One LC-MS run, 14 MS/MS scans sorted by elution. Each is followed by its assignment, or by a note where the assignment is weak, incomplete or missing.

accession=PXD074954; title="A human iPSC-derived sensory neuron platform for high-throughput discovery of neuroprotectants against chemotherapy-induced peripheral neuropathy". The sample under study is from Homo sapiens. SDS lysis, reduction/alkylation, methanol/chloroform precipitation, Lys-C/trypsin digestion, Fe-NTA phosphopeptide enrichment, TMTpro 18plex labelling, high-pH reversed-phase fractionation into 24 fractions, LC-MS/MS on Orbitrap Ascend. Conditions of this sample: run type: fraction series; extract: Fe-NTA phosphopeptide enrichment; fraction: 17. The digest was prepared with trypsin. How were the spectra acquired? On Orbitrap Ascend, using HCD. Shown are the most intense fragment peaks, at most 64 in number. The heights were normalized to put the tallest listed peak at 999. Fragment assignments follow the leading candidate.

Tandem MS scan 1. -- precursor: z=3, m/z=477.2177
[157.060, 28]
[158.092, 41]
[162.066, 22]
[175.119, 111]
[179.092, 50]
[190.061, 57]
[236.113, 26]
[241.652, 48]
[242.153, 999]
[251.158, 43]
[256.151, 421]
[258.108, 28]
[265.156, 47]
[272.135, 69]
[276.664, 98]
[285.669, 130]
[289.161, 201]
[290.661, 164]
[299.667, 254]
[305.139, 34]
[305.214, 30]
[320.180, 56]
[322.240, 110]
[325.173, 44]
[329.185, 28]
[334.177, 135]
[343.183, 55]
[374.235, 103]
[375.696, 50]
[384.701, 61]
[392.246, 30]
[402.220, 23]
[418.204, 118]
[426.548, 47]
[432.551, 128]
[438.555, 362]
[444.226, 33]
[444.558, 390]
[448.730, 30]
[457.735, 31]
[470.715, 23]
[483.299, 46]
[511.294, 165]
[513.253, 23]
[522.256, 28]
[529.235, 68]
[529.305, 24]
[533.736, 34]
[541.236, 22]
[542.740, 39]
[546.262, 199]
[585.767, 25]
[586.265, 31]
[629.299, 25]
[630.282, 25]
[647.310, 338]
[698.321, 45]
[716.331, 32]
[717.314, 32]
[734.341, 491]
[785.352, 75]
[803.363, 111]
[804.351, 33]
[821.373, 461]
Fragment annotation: 175.119 -> y1 +R | 289.161 -> y2 +N | 418.204 -> y3 +E | 546.262 -> y4 +Q | 647.310 -> y5 +T | 734.341 -> y6 +S | 821.373 -> y7 +S | 305.139 -> b2 2+ +[TMTpro]-S[Phospho]H | 158.092 -> y1-NH3 | 272.135 -> y2-NH3 | 529.235 -> y4-NH3 | 629.299 -> y5-H2O | 630.282 -> y5-NH3 | 716.331 -> y6-H2O | 717.314 -> y6-NH3 | 803.363 -> y7-H2O | 804.351 -> y7-NH3 | 470.715 -> y8-H2O 2+ | 511.294 -> b2-H3PO4 | 256.151 -> b2-H3PO4 2+ | 299.667 -> b3-H3PO4 2+ | 343.183 -> b4-H3PO4 2+ | 457.735 -> b6-H3PO4 2+ | 522.256 -> b7-H3PO4 2+ | 444.558 -> precursor-H3PO4 3+ | 258.108 -> QE internal | 305.214 -> whole tag
Best hit: [TMTpro]-S[Phospho]HSSTQENR, probability 90%; alternatively [TMTpro]-SHS[Phospho]STQENR, probability 10%
Mods: a TMTpro tag on the N-terminus and phosphorylation on S1
Explained intensity: 53%

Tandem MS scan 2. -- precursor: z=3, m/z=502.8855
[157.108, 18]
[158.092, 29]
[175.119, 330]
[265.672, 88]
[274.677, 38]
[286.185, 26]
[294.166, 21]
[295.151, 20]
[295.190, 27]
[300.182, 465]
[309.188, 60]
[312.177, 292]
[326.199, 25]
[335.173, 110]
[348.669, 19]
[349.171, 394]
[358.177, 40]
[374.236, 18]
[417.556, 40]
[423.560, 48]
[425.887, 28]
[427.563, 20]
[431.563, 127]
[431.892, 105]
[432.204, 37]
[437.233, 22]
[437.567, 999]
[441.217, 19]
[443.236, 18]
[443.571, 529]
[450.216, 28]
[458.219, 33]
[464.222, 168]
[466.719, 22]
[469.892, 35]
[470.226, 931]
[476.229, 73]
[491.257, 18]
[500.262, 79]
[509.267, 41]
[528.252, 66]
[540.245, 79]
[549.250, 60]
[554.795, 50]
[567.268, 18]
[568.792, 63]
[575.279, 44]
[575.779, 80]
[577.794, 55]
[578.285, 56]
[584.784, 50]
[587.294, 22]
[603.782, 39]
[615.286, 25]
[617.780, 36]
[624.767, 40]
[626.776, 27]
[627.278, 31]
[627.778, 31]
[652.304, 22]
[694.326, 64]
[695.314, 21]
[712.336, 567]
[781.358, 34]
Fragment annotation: 175.119 -> y1 +R | 312.177 -> y2 +H | 441.217 -> y3 +E | 528.252 -> y4 +S | 615.286 -> y5 +S | 712.336 -> y6 +P | 157.108 -> y1-H2O | 158.092 -> y1-NH3 | 294.166 -> y2-H2O | 295.151 -> y2-NH3 | 694.326 -> y6-H2O | 695.314 -> y6-NH3 | 781.358 -> y7-H3PO4 | 265.672 -> b2-H3PO4 2+ | 349.171 -> b3-H3PO4 2+ | 549.250 -> b7-H3PO4 2+ | 617.780 -> b8-H3PO4 2+ | 470.226 -> precursor-H3PO4 3+
Best hit: [TMTpro]-S[Phospho]RS[Phospho]PSSEHR, probability 99%
Mods: a TMTpro tag on the N-terminus, phosphorylation on S1 and phosphorylation on S3
Explained intensity: 43%
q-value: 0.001

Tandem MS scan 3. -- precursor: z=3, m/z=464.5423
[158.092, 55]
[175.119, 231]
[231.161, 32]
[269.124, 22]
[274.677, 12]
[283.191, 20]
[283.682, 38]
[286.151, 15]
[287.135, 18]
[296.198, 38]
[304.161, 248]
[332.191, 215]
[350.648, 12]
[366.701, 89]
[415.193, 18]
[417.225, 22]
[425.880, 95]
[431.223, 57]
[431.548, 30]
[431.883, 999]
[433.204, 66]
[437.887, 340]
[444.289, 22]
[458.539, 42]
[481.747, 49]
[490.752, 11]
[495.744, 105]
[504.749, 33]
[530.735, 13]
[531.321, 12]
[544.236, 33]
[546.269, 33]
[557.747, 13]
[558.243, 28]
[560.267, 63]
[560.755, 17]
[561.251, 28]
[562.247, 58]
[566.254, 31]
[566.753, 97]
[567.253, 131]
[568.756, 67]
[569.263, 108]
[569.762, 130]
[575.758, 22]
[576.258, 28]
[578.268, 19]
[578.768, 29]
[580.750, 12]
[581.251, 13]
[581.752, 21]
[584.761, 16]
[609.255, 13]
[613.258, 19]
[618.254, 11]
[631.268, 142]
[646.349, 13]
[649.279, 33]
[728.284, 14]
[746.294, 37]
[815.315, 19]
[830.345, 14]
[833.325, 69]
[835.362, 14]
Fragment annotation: 175.119 -> y1 +R | 304.161 -> y2 +E | 433.204 -> y3 +E | 562.247 -> y4 +E | 231.161 -> b1 2+ +[TMTpro]-R | 274.677 -> b2 2+ +S | 332.191 -> b3 2+ +D | 609.255 -> b7 2+ | 158.092 -> y1-NH3 | 286.151 -> y2-H2O | 287.135 -> y2-NH3 | 415.193 -> y3-H2O | 544.236 -> y4-H2O | 631.268 -> y5-H3PO4 | 746.294 -> y6-H3PO4 | 833.325 -> y7-H3PO4 | 531.321 -> b2-NH3 | 646.349 -> b3-NH3 | 366.701 -> b4-H3PO4 2+ | 431.223 -> b5-H3PO4 2+ | 495.744 -> b6-H3PO4 2+ | 560.267 -> b7-H3PO4 2+ | 431.883 -> precursor-H3PO4 3+ | 458.539 -> precursor-H2O 3+
Best hit: [TMTpro]-RSDS[Phospho]EEER, probability 99%
Mods: a TMTpro tag on the N-terminus and phosphorylation on S4
Explained intensity: 61%
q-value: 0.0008

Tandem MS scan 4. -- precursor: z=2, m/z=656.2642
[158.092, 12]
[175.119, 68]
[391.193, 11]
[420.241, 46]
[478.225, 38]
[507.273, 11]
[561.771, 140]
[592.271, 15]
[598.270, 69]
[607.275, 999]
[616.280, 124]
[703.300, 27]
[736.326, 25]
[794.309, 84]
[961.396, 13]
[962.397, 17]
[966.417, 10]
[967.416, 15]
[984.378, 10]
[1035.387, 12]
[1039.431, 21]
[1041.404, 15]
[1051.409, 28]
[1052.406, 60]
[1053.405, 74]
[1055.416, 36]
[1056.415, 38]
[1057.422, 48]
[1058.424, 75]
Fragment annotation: 175.119 -> y1 +R | 391.193 -> y3 +SE | 478.225 -> y4 +S | 420.241 -> b1 +[TMTpro]-D | 507.273 -> b2 +S | 158.092 -> y1-NH3 | 794.309 -> y7-H3PO4 | 736.326 -> b4-H3PO4 | 1039.431 -> b7-H3PO4 | 607.275 -> precursor-H3PO4 2+
Best hit: [TMTpro]-DSC[Carbamidomethyl]S[Phospho]SSER, probability 90%
Mods: a TMTpro tag on the N-terminus, carbamidomethylation on C3 and phosphorylation on S4
Explained intensity: 61%

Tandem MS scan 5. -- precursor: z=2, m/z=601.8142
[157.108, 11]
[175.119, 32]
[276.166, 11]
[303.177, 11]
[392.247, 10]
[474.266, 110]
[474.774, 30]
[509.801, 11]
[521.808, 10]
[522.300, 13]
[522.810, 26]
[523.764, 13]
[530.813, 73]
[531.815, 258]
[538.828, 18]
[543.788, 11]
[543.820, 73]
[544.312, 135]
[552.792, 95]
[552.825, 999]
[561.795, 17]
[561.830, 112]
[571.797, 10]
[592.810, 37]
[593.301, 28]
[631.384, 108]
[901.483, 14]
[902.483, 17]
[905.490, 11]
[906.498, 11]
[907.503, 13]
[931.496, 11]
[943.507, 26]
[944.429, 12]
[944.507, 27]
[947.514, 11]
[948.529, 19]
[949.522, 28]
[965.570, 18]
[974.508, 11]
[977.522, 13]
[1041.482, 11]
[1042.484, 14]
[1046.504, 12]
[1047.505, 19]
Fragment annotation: 175.119 -> y1 +R | 276.166 -> y2 +T | 474.266 -> y4 +PT | 392.247 -> b1 +[TMTpro]-S | 157.108 -> y1-H2O | 631.384 -> b3-H3PO4 | 552.825 -> precursor-H3PO4 2+ | 592.810 -> precursor-H2O 2+ | 593.301 -> precursor-NH3 2+
Best hit: [TMTpro]-SRT[Phospho]PTTR, probability 90%
Mods: a TMTpro tag on the N-terminus and phosphorylation on T3
Explained intensity: 53%
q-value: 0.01

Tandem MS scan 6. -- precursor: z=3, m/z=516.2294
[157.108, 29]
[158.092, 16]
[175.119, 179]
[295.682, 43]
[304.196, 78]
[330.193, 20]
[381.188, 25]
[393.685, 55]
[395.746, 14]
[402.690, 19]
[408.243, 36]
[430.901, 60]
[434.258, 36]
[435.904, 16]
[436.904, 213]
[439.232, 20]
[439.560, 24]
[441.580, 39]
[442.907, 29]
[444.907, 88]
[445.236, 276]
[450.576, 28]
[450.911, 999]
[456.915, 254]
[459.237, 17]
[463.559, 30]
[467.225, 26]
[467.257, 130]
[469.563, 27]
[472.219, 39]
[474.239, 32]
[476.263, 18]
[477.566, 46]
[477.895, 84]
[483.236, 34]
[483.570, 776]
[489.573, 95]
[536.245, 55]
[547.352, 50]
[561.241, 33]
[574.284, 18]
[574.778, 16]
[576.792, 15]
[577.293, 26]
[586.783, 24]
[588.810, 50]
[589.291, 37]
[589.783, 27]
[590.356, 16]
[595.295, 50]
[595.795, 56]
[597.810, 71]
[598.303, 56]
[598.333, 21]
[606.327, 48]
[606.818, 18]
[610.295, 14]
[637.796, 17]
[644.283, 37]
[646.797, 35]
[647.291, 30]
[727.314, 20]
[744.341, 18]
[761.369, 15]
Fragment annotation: 175.119 -> y1 +R | 467.225 -> y3 +YE | 434.258 -> b1 +[TMTpro]-E | 590.356 -> b2 +R | 295.682 -> b2 2+ | 157.108 -> y1-H2O | 158.092 -> y1-NH3 | 536.245 -> y4-H3PO4 | 330.193 -> b3-H3PO4 2+ | 408.243 -> b4-H3PO4 2+ | 637.796 -> b7-H3PO4 2+ | 483.570 -> precursor-H3PO4 3+
Best hit: [TMTpro]-ERS[Phospho]RS[Phospho]YER, probability 99%
Mods: a TMTpro tag on the N-terminus, phosphorylation on S3 and phosphorylation on S5
Explained intensity: 26%
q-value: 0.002

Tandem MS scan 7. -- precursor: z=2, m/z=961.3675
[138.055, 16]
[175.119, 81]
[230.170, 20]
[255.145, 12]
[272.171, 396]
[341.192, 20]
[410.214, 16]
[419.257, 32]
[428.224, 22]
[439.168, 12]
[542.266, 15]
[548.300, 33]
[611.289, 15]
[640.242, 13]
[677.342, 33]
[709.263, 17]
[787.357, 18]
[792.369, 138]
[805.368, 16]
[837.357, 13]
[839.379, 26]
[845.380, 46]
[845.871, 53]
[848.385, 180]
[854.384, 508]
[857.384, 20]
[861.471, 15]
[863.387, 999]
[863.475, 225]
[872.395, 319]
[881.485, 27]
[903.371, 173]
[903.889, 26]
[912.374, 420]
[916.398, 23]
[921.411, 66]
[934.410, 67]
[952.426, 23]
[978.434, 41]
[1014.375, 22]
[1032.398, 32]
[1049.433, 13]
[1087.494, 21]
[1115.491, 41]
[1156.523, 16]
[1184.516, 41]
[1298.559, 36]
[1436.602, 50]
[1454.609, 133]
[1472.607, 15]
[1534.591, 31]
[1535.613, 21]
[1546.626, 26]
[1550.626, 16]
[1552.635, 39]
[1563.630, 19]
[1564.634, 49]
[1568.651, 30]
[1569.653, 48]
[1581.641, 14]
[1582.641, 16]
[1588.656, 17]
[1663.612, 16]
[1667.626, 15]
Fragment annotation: 175.119 -> y1 +R | 272.171 -> y2 +P | 439.168 -> y3 +S[Phospho] | 640.242 -> y5 +NS | 419.257 -> b1 +[TMTpro]-N | 548.300 -> b2 +E | 677.342 -> b3 +E | 792.369 -> b4 +D | 921.411 -> b5 +E | 978.434 -> b6 +G | 1115.491 -> b7 +H | 255.145 -> y2-NH3 | 341.192 -> y3-H3PO4 | 428.224 -> y4-H3PO4 | 542.266 -> y5-H3PO4 | 709.263 -> y6-H3PO4 | 1032.398 -> y9-H3PO4 | 1184.516 -> b8-H3PO4 | 1298.559 -> b9-H3PO4 | 1087.494 -> a7 | 912.374 -> precursor-H3PO4 2+
Best hit: [TMTpro]-NEEDEGHS[Phospho]NSS[Phospho]PR, probability 99%
Mods: a TMTpro tag on the N-terminus, phosphorylation on S8 and phosphorylation on S11
Explained intensity: 31%
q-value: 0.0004

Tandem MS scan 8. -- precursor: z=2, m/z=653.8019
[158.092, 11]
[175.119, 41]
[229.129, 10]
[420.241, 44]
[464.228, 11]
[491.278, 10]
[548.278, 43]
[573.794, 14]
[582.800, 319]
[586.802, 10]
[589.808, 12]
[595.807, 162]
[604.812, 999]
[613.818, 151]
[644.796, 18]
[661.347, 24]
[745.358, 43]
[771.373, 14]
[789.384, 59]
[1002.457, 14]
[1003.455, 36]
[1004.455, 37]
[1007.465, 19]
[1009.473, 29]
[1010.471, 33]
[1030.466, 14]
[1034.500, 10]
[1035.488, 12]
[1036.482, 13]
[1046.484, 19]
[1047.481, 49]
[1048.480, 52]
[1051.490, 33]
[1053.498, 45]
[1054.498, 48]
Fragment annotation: 175.119 -> y1 +R | 548.278 -> y6 | 420.241 -> b1 +[TMTpro]-D | 491.278 -> b2 +A | 158.092 -> y1-NH3 | 229.129 -> y2-NH3 | 789.384 -> y9-H3PO4 | 661.347 -> b4-H3PO4 | 1034.500 -> b9-H3PO4 | 604.812 -> precursor-H3PO4 2+ | 644.796 -> precursor-H2O 2+
Best hit: [TMTpro]-DATS[Phospho]SGGTAR, probability 60%; alternatively [TMTpro]-DAT[Phospho]SSGGTAR, probability 25%

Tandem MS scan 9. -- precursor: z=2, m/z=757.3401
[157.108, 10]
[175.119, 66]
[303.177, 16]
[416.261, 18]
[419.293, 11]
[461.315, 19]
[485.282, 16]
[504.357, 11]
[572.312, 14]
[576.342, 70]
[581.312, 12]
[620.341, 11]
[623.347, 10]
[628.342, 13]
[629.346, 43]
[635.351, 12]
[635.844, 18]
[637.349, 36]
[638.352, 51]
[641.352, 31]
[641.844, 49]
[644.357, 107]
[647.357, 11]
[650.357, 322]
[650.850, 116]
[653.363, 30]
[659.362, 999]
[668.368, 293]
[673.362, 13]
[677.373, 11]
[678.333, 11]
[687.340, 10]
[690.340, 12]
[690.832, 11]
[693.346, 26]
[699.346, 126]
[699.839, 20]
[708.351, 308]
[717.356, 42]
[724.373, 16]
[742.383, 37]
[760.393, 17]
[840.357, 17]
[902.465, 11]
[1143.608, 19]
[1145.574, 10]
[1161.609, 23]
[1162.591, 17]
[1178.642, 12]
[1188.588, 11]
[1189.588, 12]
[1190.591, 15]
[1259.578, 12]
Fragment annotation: 175.119 -> y1 +R | 303.177 -> y2 +Q | 416.261 -> y3 +L | 461.315 -> b1 +[TMTpro]-R | 576.342 -> b2 +D | 157.108 -> y1-H2O | 485.282 -> y4-H3PO4 | 572.312 -> y5-H3PO4 | 673.362 -> y6-H3PO4 | 840.357 -> y7-H3PO4 | 708.351 -> precursor-H3PO4 2+
Best hit: [TMTpro]-RDS[Phospho]TSS[Phospho]LQR, probability 80%; alternatively [TMTpro]-RDS[Phospho]TS[Phospho]SLQR, probability 10%

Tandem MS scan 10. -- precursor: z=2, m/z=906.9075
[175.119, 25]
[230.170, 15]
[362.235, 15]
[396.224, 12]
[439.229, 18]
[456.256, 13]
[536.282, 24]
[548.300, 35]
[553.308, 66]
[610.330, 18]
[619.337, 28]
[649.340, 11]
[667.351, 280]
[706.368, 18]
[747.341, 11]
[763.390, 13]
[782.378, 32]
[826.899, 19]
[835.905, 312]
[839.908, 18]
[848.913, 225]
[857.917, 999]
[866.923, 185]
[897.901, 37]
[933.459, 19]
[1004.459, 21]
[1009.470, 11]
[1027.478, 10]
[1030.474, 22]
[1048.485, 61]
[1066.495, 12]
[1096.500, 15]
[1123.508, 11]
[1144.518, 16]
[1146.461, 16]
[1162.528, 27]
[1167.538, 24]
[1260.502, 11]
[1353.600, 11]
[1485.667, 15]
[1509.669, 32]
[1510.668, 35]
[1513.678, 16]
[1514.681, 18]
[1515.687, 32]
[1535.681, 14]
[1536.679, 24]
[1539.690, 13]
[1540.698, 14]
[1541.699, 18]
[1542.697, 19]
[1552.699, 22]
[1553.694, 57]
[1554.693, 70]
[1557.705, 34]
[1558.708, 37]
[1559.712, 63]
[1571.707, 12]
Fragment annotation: 175.119 -> y1 +R | 456.256 -> y4 +PPS | 553.308 -> y5 +P | 610.330 -> y6 +G | 667.351 -> y7 +G | 782.378 -> y8 +D | 362.235 -> b1 +[TMTpro]-G | 548.300 -> b3 +GE | 619.337 -> b4 +A | 706.368 -> b5 +S | 763.390 -> b6 +G | 1146.461 -> b9 +TS[Phospho]D | 1260.502 -> b11 +GG | 439.229 -> y4-NH3 | 536.282 -> y5-NH3 | 649.340 -> y7-H2O | 1009.470 -> y11-H3PO4 | 1096.500 -> y12-H3PO4 | 1167.538 -> y13-H3PO4 | 1353.600 -> y15-H3PO4 | 933.459 -> b8-H3PO4 | 1048.485 -> b9-H3PO4 | 1162.528 -> b11-H3PO4 | 857.917 -> precursor-H3PO4 2+ | 897.901 -> precursor-H2O 2+
Best hit: [TMTpro]-GGEASGTS[Phospho]DGGPPPSR, probability 65%; alternatively [TMTpro]-GGEASGT[Phospho]SDGGPPPSR, probability 30%

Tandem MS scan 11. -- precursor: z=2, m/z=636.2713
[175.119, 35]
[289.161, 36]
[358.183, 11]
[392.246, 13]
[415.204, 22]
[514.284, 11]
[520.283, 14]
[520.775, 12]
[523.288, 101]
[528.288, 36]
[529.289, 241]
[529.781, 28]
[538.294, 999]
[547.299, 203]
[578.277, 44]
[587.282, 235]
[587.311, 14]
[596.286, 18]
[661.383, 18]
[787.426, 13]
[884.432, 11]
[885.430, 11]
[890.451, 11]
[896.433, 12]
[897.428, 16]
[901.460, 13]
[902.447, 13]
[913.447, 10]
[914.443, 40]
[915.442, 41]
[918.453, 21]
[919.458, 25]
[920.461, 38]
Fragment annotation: 175.119 -> y1 +R | 289.161 -> y2 +N | 392.246 -> b1 +[TMTpro]-S | 358.183 -> y3-H3PO4 | 415.204 -> y4-H3PO4 | 528.288 -> y5-H3PO4 | 661.383 -> b4-H3PO4 | 587.282 -> precursor-H3PO4 2+
Best hit: [TMTpro]-SSS[Phospho]LGS[Phospho]NR, probability 50%; alternatively [TMTpro]-SS[Phospho]SLGS[Phospho]NR, probability 45%

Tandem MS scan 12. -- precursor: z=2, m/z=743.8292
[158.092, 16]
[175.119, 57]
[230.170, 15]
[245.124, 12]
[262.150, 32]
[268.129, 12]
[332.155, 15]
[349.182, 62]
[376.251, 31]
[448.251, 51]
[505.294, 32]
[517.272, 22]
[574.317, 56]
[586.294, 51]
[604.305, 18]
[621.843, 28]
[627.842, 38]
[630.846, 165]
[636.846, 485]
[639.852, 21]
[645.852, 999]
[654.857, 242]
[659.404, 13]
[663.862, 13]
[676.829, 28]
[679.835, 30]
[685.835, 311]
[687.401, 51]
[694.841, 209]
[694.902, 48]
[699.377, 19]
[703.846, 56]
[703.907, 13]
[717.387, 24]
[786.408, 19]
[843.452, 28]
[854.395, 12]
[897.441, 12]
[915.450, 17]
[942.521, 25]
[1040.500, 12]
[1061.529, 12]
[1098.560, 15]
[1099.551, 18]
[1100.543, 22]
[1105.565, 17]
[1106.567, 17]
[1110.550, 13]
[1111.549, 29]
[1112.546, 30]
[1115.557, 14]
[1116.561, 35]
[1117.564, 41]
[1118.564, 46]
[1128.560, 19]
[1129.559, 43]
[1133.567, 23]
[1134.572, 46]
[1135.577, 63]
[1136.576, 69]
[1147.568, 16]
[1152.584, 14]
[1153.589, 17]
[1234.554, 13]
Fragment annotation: 175.119 -> y1 +R | 262.150 -> y2 +S | 349.182 -> y3 +S | 448.251 -> y4 +V | 376.251 -> b1 +[TMTpro]-A | 505.294 -> b2 +E | 158.092 -> y1-NH3 | 245.124 -> y2-NH3 | 332.155 -> y3-NH3 | 517.272 -> y5-H3PO4 | 604.305 -> y6-H3PO4 | 717.387 -> y7-H3PO4 | 574.317 -> b3-H3PO4 | 687.401 -> b4-H3PO4 | 854.395 -> b5-H2O | 1040.500 -> b7-H3PO4 | 694.841 -> precursor-H3PO4 2+
Best hit: [TMTpro]-AES[Phospho]LSS[Phospho]VSSR, probability 50%; alternatively [TMTpro]-AES[Phospho]LS[Phospho]SVSSR, probability 45%

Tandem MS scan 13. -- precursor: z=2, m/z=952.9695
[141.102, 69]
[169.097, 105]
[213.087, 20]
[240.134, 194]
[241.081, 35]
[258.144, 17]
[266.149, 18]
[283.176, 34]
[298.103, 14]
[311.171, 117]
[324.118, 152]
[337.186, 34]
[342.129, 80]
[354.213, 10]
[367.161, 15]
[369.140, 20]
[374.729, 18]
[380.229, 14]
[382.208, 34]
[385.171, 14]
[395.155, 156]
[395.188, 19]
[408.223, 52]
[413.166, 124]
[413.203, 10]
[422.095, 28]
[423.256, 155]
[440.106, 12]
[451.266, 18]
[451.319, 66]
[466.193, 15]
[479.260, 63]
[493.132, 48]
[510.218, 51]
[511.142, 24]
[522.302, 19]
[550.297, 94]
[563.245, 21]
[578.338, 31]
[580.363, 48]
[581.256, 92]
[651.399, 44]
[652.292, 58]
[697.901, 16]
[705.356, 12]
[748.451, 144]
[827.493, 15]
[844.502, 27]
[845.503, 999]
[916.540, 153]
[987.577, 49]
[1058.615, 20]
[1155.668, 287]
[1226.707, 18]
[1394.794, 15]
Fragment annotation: 451.319 -> y1 +K[TMTpro] | 580.363 -> y2 +E | 651.399 -> y3 +A | 748.451 -> y4 +P | 845.503 -> y5 +P | 916.540 -> y6 +A | 987.577 -> y7 +A | 1058.615 -> y8 +A | 1155.668 -> y9 +P | 578.338 -> y9 2+ | 1226.707 -> y10 +A | 1394.794 -> y12 +PA | 697.901 -> y12 2+ | 440.106 -> b3 +[Acetyl]-S[Phospho]ET | 511.142 -> b4 +A | 827.493 -> y5-H2O | 241.081 -> b2-H3PO4 | 342.129 -> b3-H3PO4 | 422.095 -> b3-H2O | 413.166 -> b4-H3PO4 | 493.132 -> b4-H2O | 510.218 -> b5-H3PO4 | 581.256 -> b6-H3PO4 | 652.292 -> b7-H3PO4 | 141.102 -> AP-CO internal | 169.097 -> AP internal | 240.134 -> APA internal | 266.149 -> APP internal | 311.171 -> APAA internal | 337.186 -> PAAP internal | 408.223 -> PAAPA internal | 479.260 -> PAAPAA internal
Best hit: [Acetyl]-S[Phospho]ETAPAAPAAAPPAEK[TMTpro], probability 85%; alternatively [Acetyl]-SET[Phospho]APAAPAAAPPAEK[TMTpro], probability 10%
Mods: acetylation on the N-terminus, phosphorylation on S1 and a TMTpro tag on K16
Explained intensity: 77%
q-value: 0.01

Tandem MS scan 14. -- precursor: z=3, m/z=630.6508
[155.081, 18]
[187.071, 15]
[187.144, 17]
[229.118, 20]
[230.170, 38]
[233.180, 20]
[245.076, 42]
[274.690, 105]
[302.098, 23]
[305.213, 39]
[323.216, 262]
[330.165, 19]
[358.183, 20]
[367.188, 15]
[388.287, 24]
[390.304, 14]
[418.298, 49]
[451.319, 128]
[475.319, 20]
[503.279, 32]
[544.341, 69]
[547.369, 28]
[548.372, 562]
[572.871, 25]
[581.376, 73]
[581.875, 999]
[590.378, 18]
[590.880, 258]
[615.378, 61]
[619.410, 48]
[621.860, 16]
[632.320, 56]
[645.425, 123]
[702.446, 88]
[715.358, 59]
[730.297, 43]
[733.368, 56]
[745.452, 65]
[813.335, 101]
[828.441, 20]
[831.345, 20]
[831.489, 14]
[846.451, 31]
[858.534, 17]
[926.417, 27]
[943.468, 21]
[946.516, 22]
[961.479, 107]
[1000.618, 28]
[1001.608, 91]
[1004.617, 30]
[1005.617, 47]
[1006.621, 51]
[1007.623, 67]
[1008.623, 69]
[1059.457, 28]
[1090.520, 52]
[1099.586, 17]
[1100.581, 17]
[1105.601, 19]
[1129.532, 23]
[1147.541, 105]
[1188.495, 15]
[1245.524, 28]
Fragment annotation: 451.319 -> y1 +K[TMTpro] | 548.372 -> y2 +P | 274.690 -> y2 2+ | 645.425 -> y3 +P | 323.216 -> y3 2+ | 702.446 -> y4 +G | 831.489 -> y5 +E | 946.516 -> y6 +D | 730.297 -> b3 +[TMTpro]-S[Phospho]EE | 831.345 -> b4 +T | 1059.457 -> b6 +LD | 1188.495 -> b7 +E | 1245.524 -> b8 +G | 503.279 -> b2-H3PO4 | 632.320 -> b3-H3PO4 | 733.368 -> b4-H3PO4 | 813.335 -> b4-H2O | 846.451 -> b5-H3PO4 | 926.417 -> b5-H2O | 961.479 -> b6-H3PO4 | 1090.520 -> b7-H3PO4 | 1147.541 -> b8-H3PO4 | 155.081 -> GP internal | 187.071 -> EG internal | 229.118 -> LD internal | 245.076 -> DE internal | 302.098 -> DEG internal | 330.165 -> TLD internal | 305.213 -> whole tag
Best hit: [TMTpro]-S[Phospho]EETLDEGPPK[TMTpro], probability 99%
Mods: a TMTpro tag on the N-terminus, phosphorylation on S1 and a TMTpro tag on K11
Explained intensity: 47%
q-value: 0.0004